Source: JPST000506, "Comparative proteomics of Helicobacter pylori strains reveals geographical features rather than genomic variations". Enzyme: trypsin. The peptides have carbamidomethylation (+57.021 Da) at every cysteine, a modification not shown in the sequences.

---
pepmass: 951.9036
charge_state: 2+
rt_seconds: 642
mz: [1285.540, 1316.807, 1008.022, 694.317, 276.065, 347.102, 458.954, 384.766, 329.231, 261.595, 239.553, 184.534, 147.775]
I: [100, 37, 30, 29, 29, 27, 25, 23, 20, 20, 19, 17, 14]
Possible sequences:
* CDASAISSTNMTM[Oxidation]QNQK, very weak
* CDASAISSTNM[Oxidation]TMQNQK, very weak
Too few site-determining ions to place the modification firmly.
Observed mass: 1901.793 Da
What each peak is (best match):
  1285.540 y11
  276.065 b2
  347.102 b3